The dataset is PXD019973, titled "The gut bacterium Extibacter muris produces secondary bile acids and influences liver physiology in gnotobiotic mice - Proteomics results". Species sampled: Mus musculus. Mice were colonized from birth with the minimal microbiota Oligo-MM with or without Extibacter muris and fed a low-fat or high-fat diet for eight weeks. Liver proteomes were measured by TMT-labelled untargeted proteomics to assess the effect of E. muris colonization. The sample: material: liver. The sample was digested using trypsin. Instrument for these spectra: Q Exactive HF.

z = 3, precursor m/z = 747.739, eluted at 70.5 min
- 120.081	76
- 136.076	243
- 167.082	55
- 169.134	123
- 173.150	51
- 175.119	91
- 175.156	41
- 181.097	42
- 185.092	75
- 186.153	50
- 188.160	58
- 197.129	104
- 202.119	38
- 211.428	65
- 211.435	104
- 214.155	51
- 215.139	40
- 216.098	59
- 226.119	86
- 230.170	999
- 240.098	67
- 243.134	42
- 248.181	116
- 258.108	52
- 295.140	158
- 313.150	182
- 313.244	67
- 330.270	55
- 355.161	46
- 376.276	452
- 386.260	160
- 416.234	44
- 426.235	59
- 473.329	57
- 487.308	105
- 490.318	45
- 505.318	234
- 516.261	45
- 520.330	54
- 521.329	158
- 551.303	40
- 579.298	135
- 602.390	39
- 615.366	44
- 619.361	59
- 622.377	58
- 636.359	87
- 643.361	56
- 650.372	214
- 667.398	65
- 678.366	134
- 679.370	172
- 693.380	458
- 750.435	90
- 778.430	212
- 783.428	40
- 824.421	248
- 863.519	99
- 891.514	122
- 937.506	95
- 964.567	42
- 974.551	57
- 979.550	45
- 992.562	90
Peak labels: 136.076 immonium Y, 230.170 cleaved tag, 295.140 PSQ-H2O internal, 313.150 PSQ internal, 376.276 y1, 426.235 PSQL internal, 487.308 y2-H2O, 505.318 y2, 521.329 b2, 615.366 K(+229.16)EQ internal, 622.377 a3, 636.359 y3, 650.372 b3, 693.380 y4, 750.435 a4, 778.430 b4, 824.421 y5, 863.519 a5, 891.514 b5, 937.506 y6, 964.567 a6, 974.551 b6-H2O, 992.562 b6
Match: YK(+229.16)EQLTPSQLMGMEK(+229.16) [99%]
Elemental formula: C93[13C]8H167N21[15N]2O29S2
Theoretical neutral mass: 2240.1951 Da
Share of listed intensity explained: 61%
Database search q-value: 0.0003
Protein match: Transcription factor A, mitochondrial (Tfam, P40630)
Protein's organism: Mus musculus